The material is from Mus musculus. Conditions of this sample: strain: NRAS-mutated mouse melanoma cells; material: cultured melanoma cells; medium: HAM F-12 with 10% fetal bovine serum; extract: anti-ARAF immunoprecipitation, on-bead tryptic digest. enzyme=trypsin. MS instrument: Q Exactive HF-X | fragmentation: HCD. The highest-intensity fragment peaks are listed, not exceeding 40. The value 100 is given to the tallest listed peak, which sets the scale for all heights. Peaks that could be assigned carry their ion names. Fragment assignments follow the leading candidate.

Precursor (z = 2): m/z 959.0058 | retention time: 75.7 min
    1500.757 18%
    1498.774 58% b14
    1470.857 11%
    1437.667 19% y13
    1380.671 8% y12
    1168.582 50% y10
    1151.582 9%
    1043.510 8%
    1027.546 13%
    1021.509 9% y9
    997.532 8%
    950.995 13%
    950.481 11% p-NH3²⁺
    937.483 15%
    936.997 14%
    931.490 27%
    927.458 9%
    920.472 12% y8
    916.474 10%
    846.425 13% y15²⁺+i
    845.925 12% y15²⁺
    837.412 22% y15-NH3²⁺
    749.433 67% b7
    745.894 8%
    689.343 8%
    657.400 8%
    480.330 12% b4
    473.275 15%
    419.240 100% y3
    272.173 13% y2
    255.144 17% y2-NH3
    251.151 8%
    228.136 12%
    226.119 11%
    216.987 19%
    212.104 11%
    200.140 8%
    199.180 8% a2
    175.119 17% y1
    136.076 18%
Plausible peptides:
* ILPRGPDFTPAFADFPR	99%
PTMs: none; Theoretical neutral mass: 1915.9945 Da; Error: +1.3 ppm; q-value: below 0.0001; Protein match: Eukaryotic translation initiation factor 4 gamma 3 (Eif4g3, Q80XI3); Location: 665-681; Organism: Mus musculus